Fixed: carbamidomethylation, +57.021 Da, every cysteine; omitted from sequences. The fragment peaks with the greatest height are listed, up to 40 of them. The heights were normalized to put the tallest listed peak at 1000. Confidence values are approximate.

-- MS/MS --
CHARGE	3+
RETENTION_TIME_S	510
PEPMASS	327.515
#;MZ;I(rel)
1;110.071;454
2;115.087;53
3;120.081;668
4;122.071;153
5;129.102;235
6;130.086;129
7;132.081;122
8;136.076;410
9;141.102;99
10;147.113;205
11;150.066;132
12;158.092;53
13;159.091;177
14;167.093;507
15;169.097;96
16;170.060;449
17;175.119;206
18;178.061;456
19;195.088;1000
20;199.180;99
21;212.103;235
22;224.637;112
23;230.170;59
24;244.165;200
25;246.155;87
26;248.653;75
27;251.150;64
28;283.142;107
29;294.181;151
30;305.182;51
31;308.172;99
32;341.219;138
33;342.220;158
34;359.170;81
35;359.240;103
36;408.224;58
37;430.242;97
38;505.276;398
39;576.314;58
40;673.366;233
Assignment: IGHPAPNFK - very strong
PTMs: none
Cleavages seen: 6 of 8
Protein match: Peroxiredoxin-1 (PRDX1, Q06830)
Residues: 8-16
Precursor neutral mass: 979.523 Da
Ions assigned: H immonium at 110.071, F immonium at 120.081, y1-18 at 129.102, y1-17 at 130.086, y1 at 147.113, int. APN at 283.142, y2 at 294.181, b3 at 308.172, int. PNF at 359.170, y3 at 408.224, y4 at 505.276, y5 at 576.314, y6 at 673.366

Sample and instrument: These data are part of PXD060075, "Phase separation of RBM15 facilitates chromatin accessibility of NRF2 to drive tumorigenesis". Taxon: Homo sapiens. Recorded for this sample: extract: immunoprecipitate, in-gel digest. The proteins were cleaved with trypsin. Note that the data were acquired on Q Exactive with HCD fragmentation.